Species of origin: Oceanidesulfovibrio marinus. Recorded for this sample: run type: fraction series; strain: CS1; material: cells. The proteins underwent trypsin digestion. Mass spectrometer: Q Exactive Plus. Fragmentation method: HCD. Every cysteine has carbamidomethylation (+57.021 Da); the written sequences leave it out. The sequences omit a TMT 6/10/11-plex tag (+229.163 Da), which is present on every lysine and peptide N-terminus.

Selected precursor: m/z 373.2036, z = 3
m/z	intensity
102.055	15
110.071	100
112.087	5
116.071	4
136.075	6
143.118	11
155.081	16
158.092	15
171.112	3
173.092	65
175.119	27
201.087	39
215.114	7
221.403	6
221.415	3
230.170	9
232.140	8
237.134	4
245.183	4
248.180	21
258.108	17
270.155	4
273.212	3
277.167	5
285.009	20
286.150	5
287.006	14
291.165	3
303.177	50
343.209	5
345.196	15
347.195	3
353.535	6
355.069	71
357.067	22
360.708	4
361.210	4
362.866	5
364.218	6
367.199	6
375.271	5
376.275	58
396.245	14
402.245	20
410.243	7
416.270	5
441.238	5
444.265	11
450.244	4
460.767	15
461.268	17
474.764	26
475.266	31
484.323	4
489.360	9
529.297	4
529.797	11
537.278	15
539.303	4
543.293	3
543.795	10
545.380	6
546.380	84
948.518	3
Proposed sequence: DVHSQFR [75%]; else DVHSFQR [20%]
The peaks leave doubt about the order of one residue pair.
Neutral mass: 1116.589 Da
Peak assignments (first sequence):
102.055	15	?
110.071	100	imm H
112.087	5	imm R-NH3
116.071	4	?
136.075	6	?
143.118	11	?
155.081	16	?
158.092	15	y1-NH3
171.112	3	?
173.092	65	?
175.119	27	y1
201.087	39	?
215.114	7	?
221.403	6	?
221.415	3	?
230.170	9	whole tag
232.140	8	?
237.134	4	?
245.183	4	?
248.180	21	?
258.108	17	?
270.155	4	?
273.212	3	?
277.167	5	?
285.009	20	?
286.150	5	?
287.006	14	?
291.165	3	b3++
303.177	50	?
343.209	5	?
345.196	15	b1
347.195	3	?
353.535	6	?
355.069	71	?
357.067	22	?
360.708	4	?
361.210	4	?
362.866	5	?
364.218	6	?
367.199	6	p-H2O+++
375.271	5	?
376.275	58	?
396.245	14	?
402.245	20	?
410.243	7	?
416.270	5	a2
441.238	5	?
444.265	11	b2
450.244	4	y3
460.767	15	?
461.268	17	?
474.764	26	?
475.266	31	?
484.323	4	?
489.360	9	?
529.297	4	?
529.797	11	?
537.278	15	y4
539.303	4	?
543.293	3	?
543.795	10	?
545.380	6	?
546.380	84	?
948.518	3	?